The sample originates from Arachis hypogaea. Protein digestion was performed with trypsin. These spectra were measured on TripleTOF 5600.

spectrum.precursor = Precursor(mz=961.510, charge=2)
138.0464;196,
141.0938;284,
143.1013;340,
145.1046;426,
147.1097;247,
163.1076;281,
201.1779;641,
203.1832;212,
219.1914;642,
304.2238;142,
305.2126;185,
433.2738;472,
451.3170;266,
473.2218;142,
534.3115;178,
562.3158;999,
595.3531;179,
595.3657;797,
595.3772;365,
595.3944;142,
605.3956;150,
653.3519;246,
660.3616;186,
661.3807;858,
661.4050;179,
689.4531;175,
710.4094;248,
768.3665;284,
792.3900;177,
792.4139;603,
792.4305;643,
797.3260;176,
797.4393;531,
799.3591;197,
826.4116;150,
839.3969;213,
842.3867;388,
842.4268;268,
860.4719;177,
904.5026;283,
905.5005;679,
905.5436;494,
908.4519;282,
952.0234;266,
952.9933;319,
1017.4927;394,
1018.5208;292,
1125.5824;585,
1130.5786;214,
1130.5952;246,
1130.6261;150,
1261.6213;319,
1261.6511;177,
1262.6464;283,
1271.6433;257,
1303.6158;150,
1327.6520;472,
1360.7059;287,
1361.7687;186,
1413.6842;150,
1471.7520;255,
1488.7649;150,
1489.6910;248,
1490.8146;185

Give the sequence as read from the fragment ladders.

The 2+ precursor ion, m/z 961.510, has neutral mass 1921.005 Da.

y ions read from the C-terminal end; the starting point is water plus a proton (19.018):
y1 451.3170: +432.2992 = K(+304.21)
y3 595.3772: +144.0602 = a gap that fits G + S (order open)
y4 710.4094: +115.0322 = D
y5 797.4393: +87.0299 = S
y ion 1130.5952: +333.1559 = a gap that fits F + W (order open)
y ion 1261.6511: +131.0559 = M
y ion 1360.7059: +99.0548 = V
Interval from the last y ion to the full peptide (MH+): 561.31 = a gap that fits A + W, or C(+57.02) + P, or E + Q, after taking off the terminal +304.21 (order open)

b ladder as read from the N-terminus, with a proton (1.007) as the base:
b1 433.2738: +432.2665 = Q with the terminal +304.21
b2 562.3158: +129.0420 = E
b3 661.3807: +99.0649 = V
b4 792.4305: +131.0498 = M
b5 905.5005: +113.0700 = L/I
b7 1125.5824: +220.0819 = a gap that fits G + Y (order open)
b9 1327.6520: +202.0696 = a gap that fits A + M, or D + S (order open)
Remaining mass between the last b ion and MH+ - H2O: 576.35 = a gap, left open

From these steps alone: [+304.2054]-QEVML{220.0819}SD{144.0602}K[+304.2054]. L = Leu or Ile.

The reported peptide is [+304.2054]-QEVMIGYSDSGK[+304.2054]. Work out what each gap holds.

220.0819 Da is GY, whose residues add up to 220.085.
144.0602 Da is SG, whose residues add up to 144.053.
The whole peptide comes to 1921.008 Da, against 1921.005 measured.

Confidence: 0.99
Labelled peaks: [(305.2126, "intact tag"), (433.2738, "b1"), (451.3170, "y1"), (534.3115, "a2"), (562.3158, "b2"), (595.3772, "y3"), (661.3807, "b3"), (710.4094, "y4"), (792.4305, "b4"), (797.4393, "y5"), (905.5005, "b5"), (952.9933, "prec-NH3^2"), (1125.5824, "b7"), (1130.5952, "y8"), (1261.6511, "y9"), (1327.6520, "b9"), (1360.7059, "y10"), (1471.7520, "y11-H2O")]